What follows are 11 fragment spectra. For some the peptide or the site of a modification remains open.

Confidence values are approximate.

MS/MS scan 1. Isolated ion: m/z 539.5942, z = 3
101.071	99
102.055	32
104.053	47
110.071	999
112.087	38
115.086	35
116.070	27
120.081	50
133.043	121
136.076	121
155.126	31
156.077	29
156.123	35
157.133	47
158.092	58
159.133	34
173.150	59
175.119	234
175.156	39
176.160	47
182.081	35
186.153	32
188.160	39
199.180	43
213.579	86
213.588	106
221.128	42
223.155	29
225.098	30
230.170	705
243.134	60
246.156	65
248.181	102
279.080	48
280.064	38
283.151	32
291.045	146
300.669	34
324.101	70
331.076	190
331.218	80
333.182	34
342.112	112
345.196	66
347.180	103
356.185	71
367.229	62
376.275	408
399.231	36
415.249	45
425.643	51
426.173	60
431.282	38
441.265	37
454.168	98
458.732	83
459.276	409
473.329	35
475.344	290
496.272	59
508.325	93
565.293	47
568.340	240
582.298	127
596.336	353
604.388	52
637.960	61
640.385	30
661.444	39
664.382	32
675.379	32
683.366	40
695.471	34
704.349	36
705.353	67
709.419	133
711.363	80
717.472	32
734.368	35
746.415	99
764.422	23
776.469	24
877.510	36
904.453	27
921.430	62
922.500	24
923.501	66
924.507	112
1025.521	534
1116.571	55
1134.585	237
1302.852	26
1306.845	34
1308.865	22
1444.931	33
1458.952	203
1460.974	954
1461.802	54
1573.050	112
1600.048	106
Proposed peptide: [TMT6plex]-TQHLSNDHIC[Carbamidomethyl]Y
Confidence: firm
Chemical formula: C66[13C]4H106N19[15N]O22S; Bonds covered: 7 of 10; Measured neutral mass: 1615.761 Da; Order not fixed by the main ion series: S5-D7, H8-I9
Fragment matches:
mz,ion
182.08,y1+
342.11,y2+
331.22,b1+
459.28,b2+
596.34,b3+
709.42,b4+
1025.52,b7+
324.10,y2-H2O+
441.27,b2-H2O+
431.28,a2+
568.34,a3+
454.17,int SNDH
101.07,Q immonium
110.07,H immonium
133.04,C(cam) immonium
136.08,Y immonium
230.17,tag ion

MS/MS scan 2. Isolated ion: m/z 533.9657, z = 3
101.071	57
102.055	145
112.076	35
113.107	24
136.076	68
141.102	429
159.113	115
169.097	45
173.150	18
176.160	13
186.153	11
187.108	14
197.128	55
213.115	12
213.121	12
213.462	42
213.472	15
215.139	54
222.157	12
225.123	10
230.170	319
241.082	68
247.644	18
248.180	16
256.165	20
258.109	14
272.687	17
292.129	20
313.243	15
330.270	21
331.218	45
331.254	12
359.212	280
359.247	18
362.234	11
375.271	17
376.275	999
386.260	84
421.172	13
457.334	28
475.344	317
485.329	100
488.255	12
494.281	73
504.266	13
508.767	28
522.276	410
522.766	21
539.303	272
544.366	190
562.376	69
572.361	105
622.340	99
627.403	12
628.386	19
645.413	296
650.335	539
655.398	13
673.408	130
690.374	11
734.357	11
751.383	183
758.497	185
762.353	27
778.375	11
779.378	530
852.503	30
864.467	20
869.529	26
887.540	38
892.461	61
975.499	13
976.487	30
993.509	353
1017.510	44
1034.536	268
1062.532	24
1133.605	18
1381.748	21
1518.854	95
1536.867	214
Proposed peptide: [TMT6plex]-EYQELMSLK[TMT6plex] picked at isotope +1
Confidence: good
Chemical formula: C66[13C]8H121N13[15N]2O21S; Bonds covered: 6 of 8; Measured neutral mass: 1598.875 Da (M+1 peak); Order not fixed by the main ion series: M6-L8
Fragment matches:
mz,ion
376.28,y1+
359.21,b1+
522.28,b2+
650.34,b3+
779.38,b4+
892.46,b5+
359.25,y1-NH3+
504.27,b2-H2O+
762.35,b4-NH3+
331.22,a1+
494.28,a2+
622.34,a3+
751.38,a4+
864.47,a5+
258.11,int QE
292.13,int YQ
421.17,int YQE
101.07,Q immonium
102.06,E immonium
136.08,Y immonium
230.17,tag ion

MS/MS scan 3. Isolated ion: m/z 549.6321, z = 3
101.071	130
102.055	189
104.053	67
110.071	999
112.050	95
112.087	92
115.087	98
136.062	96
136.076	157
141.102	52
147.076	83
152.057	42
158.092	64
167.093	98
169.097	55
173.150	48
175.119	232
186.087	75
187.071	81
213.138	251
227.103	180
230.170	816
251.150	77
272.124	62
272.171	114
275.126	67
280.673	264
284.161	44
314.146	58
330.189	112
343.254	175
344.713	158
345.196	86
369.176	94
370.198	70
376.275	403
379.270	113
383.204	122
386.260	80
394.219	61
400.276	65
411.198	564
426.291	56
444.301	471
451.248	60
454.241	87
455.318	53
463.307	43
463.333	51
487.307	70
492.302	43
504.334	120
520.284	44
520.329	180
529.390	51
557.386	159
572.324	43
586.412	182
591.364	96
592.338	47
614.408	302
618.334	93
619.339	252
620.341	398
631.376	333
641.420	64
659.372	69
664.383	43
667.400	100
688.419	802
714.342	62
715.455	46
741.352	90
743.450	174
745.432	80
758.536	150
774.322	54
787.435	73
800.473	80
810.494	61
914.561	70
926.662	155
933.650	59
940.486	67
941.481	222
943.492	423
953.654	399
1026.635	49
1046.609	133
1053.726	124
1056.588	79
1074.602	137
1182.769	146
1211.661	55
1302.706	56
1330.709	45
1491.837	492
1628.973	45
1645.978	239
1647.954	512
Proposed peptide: [TMT6plex]-LTIGEGQQHHLGGA
Confidence: good
Chemical formula: C68[13C]4H116N21[15N]O22; Bonds covered: 10 of 13; Measured neutral mass: 1645.874 Da; Order not fixed by the main ion series: L11-G12, G13-A14
Fragment matches:
mz,ion
147.08,y2+
454.24,y5+
343.25,b1+
444.30,b2+
557.39,b3+
614.41,b4+
743.45,b5+
800.47,b6+
1056.59,b8+
1330.71,b10+
186.09,y3-H2O+
426.29,b2-H2O+
529.39,a3+
586.41,a4+
715.46,a5+
1302.71,a10+
101.07,Q immonium
102.06,E immonium
110.07,H immonium
230.17,tag ion

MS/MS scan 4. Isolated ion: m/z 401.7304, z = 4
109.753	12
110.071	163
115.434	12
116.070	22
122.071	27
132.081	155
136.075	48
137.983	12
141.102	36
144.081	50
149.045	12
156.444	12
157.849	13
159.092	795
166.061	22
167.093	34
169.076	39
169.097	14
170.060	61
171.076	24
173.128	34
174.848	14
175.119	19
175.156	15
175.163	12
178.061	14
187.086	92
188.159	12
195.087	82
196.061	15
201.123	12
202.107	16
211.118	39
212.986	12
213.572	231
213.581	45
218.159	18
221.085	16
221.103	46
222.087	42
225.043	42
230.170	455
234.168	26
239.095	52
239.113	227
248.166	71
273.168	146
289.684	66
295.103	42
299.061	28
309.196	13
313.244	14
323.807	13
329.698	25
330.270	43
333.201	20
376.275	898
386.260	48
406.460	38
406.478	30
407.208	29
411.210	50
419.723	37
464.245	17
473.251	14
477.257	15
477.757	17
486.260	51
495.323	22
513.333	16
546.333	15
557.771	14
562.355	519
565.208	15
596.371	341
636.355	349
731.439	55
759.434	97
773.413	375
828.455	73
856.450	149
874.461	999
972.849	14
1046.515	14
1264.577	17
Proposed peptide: THK[TMT6plex]YDPAWK[TMT6plex]
Confidence: firm
Chemical formula: C70[13C]8H116N16[15N]2O18; Bonds covered: 7 of 8; Measured neutral mass: 1602.892 Da; Order not fixed by the main ion series: T1-H2
Fragment matches:
mz,ion
376.28,y1+
562.36,y2+
239.11,b2+
596.37,b3+
759.43,b4+
874.46,b5+
486.26,b6++
273.17,y2-NH3++
221.10,b2-H2O+
289.68,b3-H2O++
856.45,b5-H2O+
477.26,b6-H2O++
211.12,a2+
731.44,a4+
141.10,int PA-CO
169.10,int PA
495.32,int HK[TMT6plex]
636.36,int K[TMT6plex]YD
773.41,int HK[TMT6plex]YD
110.07,H immonium
136.08,Y immonium
159.09,W immonium
230.17,tag ion
477.76,b6-H2O++ isotope

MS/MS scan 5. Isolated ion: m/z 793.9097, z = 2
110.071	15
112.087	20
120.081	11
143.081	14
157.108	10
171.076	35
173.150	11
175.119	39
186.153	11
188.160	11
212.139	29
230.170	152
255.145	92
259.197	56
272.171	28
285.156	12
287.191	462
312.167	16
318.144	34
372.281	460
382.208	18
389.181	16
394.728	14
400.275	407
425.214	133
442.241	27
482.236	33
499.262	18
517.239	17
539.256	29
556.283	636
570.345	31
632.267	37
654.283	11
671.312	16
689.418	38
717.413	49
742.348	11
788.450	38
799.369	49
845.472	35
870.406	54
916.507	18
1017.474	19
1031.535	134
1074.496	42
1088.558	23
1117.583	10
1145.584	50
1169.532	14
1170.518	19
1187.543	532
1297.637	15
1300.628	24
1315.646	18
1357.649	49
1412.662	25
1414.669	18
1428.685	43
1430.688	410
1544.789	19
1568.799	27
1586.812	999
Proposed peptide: [TMT6plex]-GIP[Oxidation]GFAGADGGP[Oxidation]GPR
Confidence: fair
Measured neutral mass: 1585.805 Da
Fragment matches:
mz,ion
175.12,y1+
272.17,y2+
442.24,y4+
499.26,y5+
556.28,y6+
671.31,y7+
742.35,y8+
799.37,y9+
870.41,y10+
1017.47,y11+
1074.50,y12+
1187.54,y13+
1300.63,y14+
287.19,b1+
400.28,b2+
570.35,b4+
717.41,b5+
788.45,b6+
845.47,b7+
916.51,b8+
1031.54,b9+
1088.56,b10+
1145.58,b11+
1315.65,b13+
157.11,y1-H2O+
255.15,y2-NH3+
312.17,y3-NH3+
425.21,y4-NH3+
482.24,y5-NH3+
539.26,y6-NH3+
654.28,y7-NH3+
1169.53,y13-H2O+
1170.52,y13-NH3+
1297.64,b13-H2O+
259.20,a1+
372.28,a2+
689.42,a5+
1117.58,a11+
1586.81,p+
143.08,int P[Oxidation]G-CO
171.08,int P[Oxidation]G
318.14,int P[Oxidation]GF
389.18,int P[Oxidation]GFA
517.24,int P[Oxidation]GFAGA
112.09,R-NH3 immonium
120.08,F immonium
230.17,tag ion

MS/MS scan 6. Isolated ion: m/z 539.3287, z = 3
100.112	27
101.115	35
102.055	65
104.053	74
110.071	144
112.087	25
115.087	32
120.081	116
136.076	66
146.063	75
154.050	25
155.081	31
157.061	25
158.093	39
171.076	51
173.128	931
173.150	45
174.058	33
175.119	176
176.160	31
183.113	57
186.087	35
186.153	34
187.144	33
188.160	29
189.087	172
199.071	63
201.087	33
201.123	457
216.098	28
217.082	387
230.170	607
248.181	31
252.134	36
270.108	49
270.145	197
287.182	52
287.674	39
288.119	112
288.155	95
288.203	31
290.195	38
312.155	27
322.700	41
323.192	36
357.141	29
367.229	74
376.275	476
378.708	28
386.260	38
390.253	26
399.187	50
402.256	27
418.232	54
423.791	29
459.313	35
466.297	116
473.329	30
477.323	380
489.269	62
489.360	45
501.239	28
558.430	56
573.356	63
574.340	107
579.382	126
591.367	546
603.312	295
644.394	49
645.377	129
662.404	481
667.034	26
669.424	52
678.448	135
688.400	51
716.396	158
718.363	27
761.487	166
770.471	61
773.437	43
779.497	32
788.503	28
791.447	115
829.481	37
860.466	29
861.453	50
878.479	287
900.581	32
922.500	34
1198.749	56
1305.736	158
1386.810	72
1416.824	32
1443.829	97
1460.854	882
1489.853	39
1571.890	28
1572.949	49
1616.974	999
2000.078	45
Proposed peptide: [TMT6plex]-GMANLLTGPK[TMT6plex]R
Confidence: fair
Measured neutral mass: 1614.964 Da
Fragment matches:
mz,ion
175.12,y1+
900.58,y6+
1198.75,y9+
418.23,b2+
489.27,b3+
603.31,b4+
716.40,b5+
829.48,b6+
158.09,y1-NH3+
669.42,y4-NH3+
770.47,y5-NH3+
591.37,y9-NH3++
688.40,a5+
104.05,M immonium
112.09,R-NH3 immonium
230.17,tag ion

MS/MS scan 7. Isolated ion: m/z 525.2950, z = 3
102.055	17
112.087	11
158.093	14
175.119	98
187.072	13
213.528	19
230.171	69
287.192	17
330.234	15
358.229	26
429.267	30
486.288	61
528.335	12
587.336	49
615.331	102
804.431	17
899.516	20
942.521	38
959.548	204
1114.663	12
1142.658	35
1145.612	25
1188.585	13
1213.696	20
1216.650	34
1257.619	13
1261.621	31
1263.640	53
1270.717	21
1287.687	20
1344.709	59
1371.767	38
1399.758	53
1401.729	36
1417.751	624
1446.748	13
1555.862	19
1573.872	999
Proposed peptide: [TMT6plex]-GAAGEP[Oxidation]GK[TMT6plex]AGER
Confidence: fair
Measured neutral mass: 1572.863 Da
Fragment matches:
mz,ion
175.12,y1+
959.55,y7+
1145.61,y9+
1216.65,y10+
1287.69,y11+
287.19,b1+
358.23,b2+
429.27,b3+
486.29,b4+
615.33,b5+
1142.66,b8+
1213.70,b9+
1270.72,b10+
1399.76,b11+
158.09,y1-NH3+
942.52,y7-NH3+
330.23,a2+
587.34,a5+
1114.66,a8+
1371.77,a11+
1573.87,p+
528.34,int P[Oxidation]GK[TMT6plex]
102.06,E immonium
112.09,R-NH3 immonium
230.17,tag ion

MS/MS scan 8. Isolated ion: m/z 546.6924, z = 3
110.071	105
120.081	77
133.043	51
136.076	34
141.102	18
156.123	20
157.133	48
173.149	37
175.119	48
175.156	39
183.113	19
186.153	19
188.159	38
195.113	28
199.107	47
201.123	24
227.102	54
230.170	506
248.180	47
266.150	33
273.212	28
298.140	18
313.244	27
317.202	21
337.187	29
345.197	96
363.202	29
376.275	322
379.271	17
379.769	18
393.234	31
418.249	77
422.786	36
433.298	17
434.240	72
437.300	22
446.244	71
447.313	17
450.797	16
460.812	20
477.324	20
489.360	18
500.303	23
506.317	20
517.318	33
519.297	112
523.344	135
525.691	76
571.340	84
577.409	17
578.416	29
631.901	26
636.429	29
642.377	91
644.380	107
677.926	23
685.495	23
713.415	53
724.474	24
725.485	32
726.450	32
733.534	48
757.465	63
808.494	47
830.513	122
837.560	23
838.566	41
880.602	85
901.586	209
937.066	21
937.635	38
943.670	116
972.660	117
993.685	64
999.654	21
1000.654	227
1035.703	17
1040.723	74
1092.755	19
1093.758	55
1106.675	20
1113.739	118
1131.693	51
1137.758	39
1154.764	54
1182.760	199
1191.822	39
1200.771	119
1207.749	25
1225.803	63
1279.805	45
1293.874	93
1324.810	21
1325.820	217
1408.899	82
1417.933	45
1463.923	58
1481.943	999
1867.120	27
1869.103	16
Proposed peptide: [TMT6plex]-DTVVLFK[TMT6plex]K[TMT6plex] picked at isotope +1
Confidence: firm
Chemical formula: C69[13C]12H136N13[15N]3O18; Bonds covered: 7 of 7; Measured neutral mass: 1637.055 Da (M+1 peak); Order not fixed by the main ion series: none
Fragment matches:
mz,ion
376.28,y1+
733.53,y2+
880.60,y3+
993.69,y4+
1092.76,y5+
1191.82,y6+
345.20,b1+
446.24,b2+
644.38,b4+
757.47,b5+
317.20,a1+
418.25,a2+
517.32,a3+
120.08,F immonium
230.17,tag ion
1093.76,y5+ isotope

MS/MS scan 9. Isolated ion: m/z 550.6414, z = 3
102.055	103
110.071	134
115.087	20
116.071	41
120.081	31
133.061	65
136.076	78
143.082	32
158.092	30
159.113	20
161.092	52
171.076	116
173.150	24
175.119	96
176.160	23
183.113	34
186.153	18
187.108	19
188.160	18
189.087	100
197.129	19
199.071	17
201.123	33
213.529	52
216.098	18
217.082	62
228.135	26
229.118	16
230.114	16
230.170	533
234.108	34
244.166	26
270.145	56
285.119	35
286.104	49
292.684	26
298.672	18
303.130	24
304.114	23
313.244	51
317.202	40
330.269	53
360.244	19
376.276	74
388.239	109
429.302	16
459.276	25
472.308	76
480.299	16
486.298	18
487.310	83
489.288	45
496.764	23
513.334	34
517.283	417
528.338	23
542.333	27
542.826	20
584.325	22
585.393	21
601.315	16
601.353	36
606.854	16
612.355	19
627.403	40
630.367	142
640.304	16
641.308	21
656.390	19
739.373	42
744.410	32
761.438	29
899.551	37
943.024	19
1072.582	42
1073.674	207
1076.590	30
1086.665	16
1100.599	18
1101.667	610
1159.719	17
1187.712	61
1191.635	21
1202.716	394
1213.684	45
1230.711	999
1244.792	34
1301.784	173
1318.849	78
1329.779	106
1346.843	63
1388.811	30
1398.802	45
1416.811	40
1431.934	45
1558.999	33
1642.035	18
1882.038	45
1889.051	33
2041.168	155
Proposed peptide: [TMT6plex]-SAELNK[TMT6plex]EVSTN
Confidence: firm
Chemical formula: C64[13C]8H122N16[15N]2O25; Bonds covered: 10 of 10; Measured neutral mass: 1648.902 Da; Order not fixed by the main ion series: none
Fragment matches:
mz,ion
133.06,y1+
234.11,y2+
317.20,b1+
388.24,b2+
517.28,b3+
630.37,b4+
744.41,b5+
1101.67,b6+
1230.71,b7+
1329.78,b8+
1416.81,b9+
216.10,y2-H2O+
217.08,y2-NH3+
303.13,y3-H2O+
304.11,y3-NH3+
612.36,b4-H2O+
542.33,b6-H2O++
542.83,b6-NH3++
1213.68,b7-NH3+
606.85,b7-H2O++
656.39,b8-H2O++
1398.80,b9-H2O+
360.24,a2+
489.29,a3+
1073.67,a6+
1202.72,a7+
1301.78,a8+
1388.81,a9+
159.11,int VS-CO
161.09,int ST-CO
171.08,int ST-H2O
187.11,int VS
189.09,int ST
201.12,int EV-CO
228.14,int LN
229.12,int EV
472.31,int NK[TMT6plex]
487.31,int K[TMT6plex]E
585.39,int LNK[TMT6plex]
601.35,int NK[TMT6plex]E
102.06,E immonium
230.17,tag ion

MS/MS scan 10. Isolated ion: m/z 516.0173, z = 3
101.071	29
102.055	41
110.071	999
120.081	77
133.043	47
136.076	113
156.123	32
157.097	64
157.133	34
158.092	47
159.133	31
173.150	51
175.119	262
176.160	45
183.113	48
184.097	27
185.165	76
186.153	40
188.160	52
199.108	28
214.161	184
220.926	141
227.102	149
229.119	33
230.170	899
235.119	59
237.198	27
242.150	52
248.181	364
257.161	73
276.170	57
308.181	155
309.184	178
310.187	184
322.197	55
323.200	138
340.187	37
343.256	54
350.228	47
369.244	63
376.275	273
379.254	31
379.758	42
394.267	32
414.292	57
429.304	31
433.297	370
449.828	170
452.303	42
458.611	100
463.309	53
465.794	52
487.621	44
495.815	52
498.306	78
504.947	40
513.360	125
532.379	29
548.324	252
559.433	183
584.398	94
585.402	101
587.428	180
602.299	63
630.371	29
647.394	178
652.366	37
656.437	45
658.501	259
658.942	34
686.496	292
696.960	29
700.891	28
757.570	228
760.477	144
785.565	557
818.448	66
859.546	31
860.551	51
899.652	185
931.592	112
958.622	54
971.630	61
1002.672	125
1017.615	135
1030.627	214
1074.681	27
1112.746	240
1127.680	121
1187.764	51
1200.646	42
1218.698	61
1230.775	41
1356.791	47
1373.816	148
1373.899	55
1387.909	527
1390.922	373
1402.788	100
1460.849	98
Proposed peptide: [TMT6plex]-K[TMT6plex]VVLVDGK[TMT6plex] picked at isotope +1
Confidence: firm
Chemical formula: C63[13C]12H132N13[15N]3O17; Bonds covered: 7 of 7; Measured neutral mass: 1545.030 Da (M+1 peak); Order not fixed by the main ion series: none
Fragment matches:
mz,ion
376.28,y1+
433.30,y2+
548.32,y3+
647.39,y4+
760.48,y5+
859.55,y6+
958.62,y7+
587.43,b1+
686.50,b2+
785.57,b3+
449.83,b4++
1112.75,b6+
630.37,y4-NH3+
559.43,a1+
658.50,a2+
757.57,a3+
230.17,tag ion
860.55,y6+ isotope

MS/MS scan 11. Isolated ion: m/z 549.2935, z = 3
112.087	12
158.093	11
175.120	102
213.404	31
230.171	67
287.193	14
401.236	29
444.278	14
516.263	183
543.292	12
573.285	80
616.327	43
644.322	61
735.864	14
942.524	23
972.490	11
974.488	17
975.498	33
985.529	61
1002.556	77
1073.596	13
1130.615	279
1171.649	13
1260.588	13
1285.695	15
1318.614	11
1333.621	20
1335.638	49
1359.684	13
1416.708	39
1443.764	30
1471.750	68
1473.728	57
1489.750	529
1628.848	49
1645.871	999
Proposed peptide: [TMT6plex]-GNDGAP[Oxidation]GK[TMT6plex]NGER
Confidence: fair
Measured neutral mass: 1644.859 Da
Fragment matches:
mz,ion
175.12,y1+
1002.56,y7+
1073.60,y8+
1130.62,y9+
1359.68,y11+
287.19,b1+
401.24,b2+
516.26,b3+
573.29,b4+
644.32,b5+
1171.65,b8+
1285.70,b9+
1471.75,b11+
158.09,y1-NH3+
985.53,y7-NH3+
616.33,a5+
1443.76,a11+
543.29,p-H2O+++
1645.87,p+
112.09,R-NH3 immonium
230.17,tag ion

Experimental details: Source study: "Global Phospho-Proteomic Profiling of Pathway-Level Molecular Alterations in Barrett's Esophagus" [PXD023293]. Organism(s): Homo sapiens. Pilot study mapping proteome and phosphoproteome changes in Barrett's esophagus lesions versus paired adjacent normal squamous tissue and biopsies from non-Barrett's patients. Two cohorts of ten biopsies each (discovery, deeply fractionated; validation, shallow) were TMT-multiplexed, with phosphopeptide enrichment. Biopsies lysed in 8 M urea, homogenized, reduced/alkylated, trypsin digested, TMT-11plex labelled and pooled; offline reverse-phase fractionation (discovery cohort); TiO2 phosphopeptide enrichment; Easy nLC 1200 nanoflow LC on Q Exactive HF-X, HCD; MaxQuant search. Protein digestion was performed with trypsin. Measurements were performed with Q Exactive HF-X as the instrument. Note that fragments of known charge are reported as if singly charged.